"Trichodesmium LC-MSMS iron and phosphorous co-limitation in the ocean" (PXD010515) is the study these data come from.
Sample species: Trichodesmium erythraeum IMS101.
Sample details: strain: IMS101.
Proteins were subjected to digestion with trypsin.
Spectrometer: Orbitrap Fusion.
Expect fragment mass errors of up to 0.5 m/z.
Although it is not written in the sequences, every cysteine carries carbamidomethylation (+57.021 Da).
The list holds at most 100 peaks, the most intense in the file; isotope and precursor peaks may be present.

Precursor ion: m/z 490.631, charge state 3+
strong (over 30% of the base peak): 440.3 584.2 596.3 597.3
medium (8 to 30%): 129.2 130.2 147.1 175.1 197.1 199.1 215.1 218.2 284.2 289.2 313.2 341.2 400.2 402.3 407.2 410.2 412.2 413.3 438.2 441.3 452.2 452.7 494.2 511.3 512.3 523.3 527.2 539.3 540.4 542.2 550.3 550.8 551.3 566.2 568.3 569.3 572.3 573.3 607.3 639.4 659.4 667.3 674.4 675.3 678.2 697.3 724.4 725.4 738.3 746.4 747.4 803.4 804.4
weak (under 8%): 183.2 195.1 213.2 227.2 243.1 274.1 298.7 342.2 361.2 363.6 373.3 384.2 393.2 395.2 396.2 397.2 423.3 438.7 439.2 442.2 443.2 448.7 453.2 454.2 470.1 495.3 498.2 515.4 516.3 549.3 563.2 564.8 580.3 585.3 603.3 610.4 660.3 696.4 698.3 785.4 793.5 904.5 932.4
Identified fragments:
- 147.1: y1
- 218.2: y2
- 289.2: y3
- 402.3: y4
- 515.4: y5
- 572.3: y6
- 659.4: y7
- 746.4: y8
- 803.4: y9
- 341.2: b3
- 440.3: b4
- 539.3: b5
- 596.3: b6
- 667.3: b7
- 724.4: b8
- 785.4: y9-H2O
- 423.3: b4-NH3
- 793.5: b9-H2O
- 313.2: a3
- 412.2: a4
- 511.3: a5
- 639.4: a7
- 129.2: a1 or y1-H2O
- 441.3: b4 isotope
- 540.4: b5 isotope
- 573.3: y6 isotope
- 597.3: b6 isotope
- 660.3: y7 isotope
- 725.4: b8 isotope
- 804.4: y9 isotope
Best hit: RAIVVGAGSSGLIAAK
Chance of being right: 99%
Modifications: none
Matched intensity: 51%
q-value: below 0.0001
Protein: 4-hydroxybenzoate brominase (decarboxylating) (Tery_3826, Q10Y04)
Position in protein: 6-21
Neutral mass: 1468.871 Da
Order not shown by the fragments: R1-I3